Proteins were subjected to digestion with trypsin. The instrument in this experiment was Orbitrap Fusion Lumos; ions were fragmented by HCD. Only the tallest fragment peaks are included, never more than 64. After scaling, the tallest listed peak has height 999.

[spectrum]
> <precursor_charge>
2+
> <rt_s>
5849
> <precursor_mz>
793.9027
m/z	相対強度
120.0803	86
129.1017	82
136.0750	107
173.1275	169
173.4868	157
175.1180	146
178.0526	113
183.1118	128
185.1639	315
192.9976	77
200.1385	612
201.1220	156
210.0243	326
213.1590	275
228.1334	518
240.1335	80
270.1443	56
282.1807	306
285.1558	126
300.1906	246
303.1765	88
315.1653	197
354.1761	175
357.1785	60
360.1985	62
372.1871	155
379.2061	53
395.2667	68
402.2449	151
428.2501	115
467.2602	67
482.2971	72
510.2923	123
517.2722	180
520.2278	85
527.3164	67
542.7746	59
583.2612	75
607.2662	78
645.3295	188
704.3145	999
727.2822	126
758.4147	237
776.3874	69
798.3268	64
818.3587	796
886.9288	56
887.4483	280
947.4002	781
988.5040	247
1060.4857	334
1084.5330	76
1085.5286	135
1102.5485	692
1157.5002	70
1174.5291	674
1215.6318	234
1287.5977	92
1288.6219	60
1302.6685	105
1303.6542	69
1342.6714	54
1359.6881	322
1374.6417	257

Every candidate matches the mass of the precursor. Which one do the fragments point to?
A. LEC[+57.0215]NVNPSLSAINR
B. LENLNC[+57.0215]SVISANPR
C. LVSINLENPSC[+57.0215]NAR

Answer: C, LVSINLENPSC[+57.0215]NAR.

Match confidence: very strong, 99%
Peak assignments: 704.31 [y6] | 818.36 [y7] | 947.40 [y8] | 1174.53 [y10] | 1060.49 [y9] | 185.16 [a2] | 282.18 [b3-H2O] | 213.16 [b2] | 1374.64 [y12] | 300.19 [b3] | 315.17 [int. SIN] | 173.13 [int. SI-CO] | 201.12 [int. SI] | 175.12 [y1] | 183.11 [int. SI-H2O] | 510.29 [b5-NH3] | 428.25 [int. SINL] | 1287.60 [y11] | 520.23 [y4] | 607.27 [y5] | 1157.50 [y10-NH3] | 395.27 [b4-H2O] | 527.32 [b5] | 360.20 [y3] | 357.18 [int. NLE]
Apparently also in the isolation window: NLGSINTELQDVQR (2+, m/z 793.91): 228.13 [b2] | 285.16 [b3] | 303.18 [y2] | 372.19 [b4] | 402.24 [y3] | 517.27 [y4] | 645.33 [y5] | 758.41 [y6] | 988.50 [y8] | 1102.55 [y9] | 1215.63 [y10] | 1302.67 [y11] | 1359.69 [y12]